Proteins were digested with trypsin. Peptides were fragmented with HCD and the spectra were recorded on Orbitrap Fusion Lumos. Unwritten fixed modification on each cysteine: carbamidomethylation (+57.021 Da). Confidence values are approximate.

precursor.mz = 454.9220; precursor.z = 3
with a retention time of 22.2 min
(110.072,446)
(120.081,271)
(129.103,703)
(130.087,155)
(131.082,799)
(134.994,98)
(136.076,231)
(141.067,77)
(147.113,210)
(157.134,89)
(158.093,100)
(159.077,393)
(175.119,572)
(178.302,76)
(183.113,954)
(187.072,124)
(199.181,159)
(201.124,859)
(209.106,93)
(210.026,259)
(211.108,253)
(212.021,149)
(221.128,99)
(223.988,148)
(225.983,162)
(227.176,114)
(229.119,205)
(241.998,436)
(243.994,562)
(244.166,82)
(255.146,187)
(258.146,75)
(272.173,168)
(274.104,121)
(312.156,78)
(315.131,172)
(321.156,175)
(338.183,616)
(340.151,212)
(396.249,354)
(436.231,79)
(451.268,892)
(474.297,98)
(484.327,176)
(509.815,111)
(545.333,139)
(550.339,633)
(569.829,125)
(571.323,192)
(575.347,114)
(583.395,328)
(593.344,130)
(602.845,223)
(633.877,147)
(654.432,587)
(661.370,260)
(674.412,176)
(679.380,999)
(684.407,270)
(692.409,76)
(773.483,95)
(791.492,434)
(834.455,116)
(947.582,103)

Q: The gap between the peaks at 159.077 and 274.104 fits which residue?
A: Observed difference: 115.027. Matching residue: aspartate (D). Residue mass: 115.027.

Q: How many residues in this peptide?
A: It contains 14 residues.

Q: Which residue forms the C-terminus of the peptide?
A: R, that is, arginine.

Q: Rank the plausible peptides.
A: SADAAGVHAVIVPR
Certainty: 99%

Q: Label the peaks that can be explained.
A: immonium H 110.072 | a2 131.082 | b2-18 141.067 | y1-17 158.093 | b2 159.077 | y1 175.119 | y2-17 255.146 | y2 272.173 | b3 274.104 | internal-DAAG 315.131 | y7^2 396.249 | y9^2 474.297 | y4 484.327 | y10^2 509.815 | y11^2 545.333 | y5 583.395 | y12^2 602.845 | y6 654.432 | y7 791.492 | y9 947.582

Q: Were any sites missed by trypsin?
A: None.

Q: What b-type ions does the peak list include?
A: b2 and b3.